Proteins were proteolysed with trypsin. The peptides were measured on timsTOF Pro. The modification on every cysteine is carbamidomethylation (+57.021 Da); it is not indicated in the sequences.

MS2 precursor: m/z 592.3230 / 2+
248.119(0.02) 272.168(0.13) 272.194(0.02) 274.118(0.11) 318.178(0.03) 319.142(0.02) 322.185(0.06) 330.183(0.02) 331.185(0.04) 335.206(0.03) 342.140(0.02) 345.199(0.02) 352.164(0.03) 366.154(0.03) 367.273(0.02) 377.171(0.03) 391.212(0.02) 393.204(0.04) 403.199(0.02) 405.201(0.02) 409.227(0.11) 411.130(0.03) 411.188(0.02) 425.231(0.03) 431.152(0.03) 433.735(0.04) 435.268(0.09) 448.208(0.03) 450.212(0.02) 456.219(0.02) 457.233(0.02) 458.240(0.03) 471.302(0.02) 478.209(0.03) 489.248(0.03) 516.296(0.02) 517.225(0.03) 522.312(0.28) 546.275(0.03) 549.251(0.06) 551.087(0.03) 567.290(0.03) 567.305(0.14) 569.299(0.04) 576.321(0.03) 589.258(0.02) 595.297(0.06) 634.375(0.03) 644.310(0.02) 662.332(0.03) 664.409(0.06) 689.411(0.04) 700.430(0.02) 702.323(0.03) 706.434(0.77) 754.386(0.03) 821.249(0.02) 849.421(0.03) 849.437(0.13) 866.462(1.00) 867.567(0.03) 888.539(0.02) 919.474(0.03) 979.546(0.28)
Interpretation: GFLCIALHPR, 99%
Monoisotopic mass: 1182.6332 Da | Error: -1.5 ppm | Explained intensity: 69% | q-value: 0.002 | Order taken from the database: G1-F2, I5-A6, P9-R10
Explained peaks: 272.168 = y2 | 274.118 = internal LC | 318.178 = b3 | 322.185 = internal ALH | 409.227 = y3 | 433.735 = y7²⁺ | 435.268 = internal IALH | 450.212 = a4 | 458.240 = internal LCIA | 478.209 = b4 | 522.312 = y4 | 576.321 = y5-NH3 | 662.332 = b6 | 689.411 = y6-NH3 | 706.434 = y6 | 849.437 = y7-NH3 | 866.462 = y7 | 979.546 = y8